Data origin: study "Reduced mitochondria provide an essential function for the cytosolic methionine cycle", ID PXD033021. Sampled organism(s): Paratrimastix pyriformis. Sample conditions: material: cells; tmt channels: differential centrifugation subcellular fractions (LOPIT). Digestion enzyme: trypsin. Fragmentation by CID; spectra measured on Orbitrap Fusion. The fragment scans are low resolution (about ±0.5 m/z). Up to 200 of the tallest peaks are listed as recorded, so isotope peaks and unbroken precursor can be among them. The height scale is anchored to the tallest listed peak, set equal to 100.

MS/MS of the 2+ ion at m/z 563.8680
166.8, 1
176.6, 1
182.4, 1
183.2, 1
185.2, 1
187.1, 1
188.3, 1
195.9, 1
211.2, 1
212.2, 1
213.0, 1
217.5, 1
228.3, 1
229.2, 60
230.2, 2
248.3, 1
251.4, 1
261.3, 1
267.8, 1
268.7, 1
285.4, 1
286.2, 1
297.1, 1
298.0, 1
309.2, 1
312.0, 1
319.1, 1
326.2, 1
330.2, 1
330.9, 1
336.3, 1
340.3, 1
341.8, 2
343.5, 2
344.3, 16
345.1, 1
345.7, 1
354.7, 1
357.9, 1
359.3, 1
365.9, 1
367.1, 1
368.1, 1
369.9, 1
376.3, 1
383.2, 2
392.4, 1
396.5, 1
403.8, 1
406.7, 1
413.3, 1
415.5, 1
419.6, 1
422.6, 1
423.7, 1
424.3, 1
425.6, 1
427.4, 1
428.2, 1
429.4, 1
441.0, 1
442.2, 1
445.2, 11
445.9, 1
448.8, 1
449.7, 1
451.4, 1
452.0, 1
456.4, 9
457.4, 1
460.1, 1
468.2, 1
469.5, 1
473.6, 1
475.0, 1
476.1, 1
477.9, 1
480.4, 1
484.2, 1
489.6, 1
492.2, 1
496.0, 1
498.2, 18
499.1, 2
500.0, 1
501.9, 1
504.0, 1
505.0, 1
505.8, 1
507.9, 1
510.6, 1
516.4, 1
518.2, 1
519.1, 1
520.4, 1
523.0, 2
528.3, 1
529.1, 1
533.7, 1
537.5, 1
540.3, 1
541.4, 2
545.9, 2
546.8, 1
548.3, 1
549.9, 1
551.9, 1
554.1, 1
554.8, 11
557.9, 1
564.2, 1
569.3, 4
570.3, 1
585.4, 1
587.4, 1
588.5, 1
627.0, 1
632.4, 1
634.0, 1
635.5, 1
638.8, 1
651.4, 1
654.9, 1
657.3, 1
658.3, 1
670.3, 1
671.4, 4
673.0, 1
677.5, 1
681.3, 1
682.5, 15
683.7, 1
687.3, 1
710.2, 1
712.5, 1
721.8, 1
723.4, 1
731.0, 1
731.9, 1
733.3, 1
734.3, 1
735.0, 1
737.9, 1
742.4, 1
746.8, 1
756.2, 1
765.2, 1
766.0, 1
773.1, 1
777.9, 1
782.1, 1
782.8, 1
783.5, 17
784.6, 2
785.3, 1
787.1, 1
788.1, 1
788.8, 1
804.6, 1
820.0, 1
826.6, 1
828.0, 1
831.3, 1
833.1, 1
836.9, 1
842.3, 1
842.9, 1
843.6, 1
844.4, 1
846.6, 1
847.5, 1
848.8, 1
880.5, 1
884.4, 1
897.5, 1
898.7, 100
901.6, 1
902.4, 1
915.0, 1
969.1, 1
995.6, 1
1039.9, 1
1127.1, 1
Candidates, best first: {"[TMT6plex]-LLILTDPL": "99%"}
Mods: a TMT 6/10/11-plex tag on the N-terminus | Chemical formula: C51[13C]4H96N9[15N]O14 | Calculated monoisotopic mass: 1125.7212 Da | Matched intensity: 75% | Measured neutral mass: 1125.721 Da | Termini: one end was not made by the enzyme | Residues the ladder does not order: P7-L8
Fragment matches: b6 = 898.7, y2 = 229.2, b5 = 783.5, y3 = 344.3, b4 = 682.5, precursor-H2O^2+ = 554.8, y4 = 445.2, b2 = 456.4, y6 = 671.4, b3 = 569.3, b1 = 343.5, b5 M+1 = 784.6, b4 M+1 = 683.7, b2 M+1 = 457.4, b3 M+1 = 570.3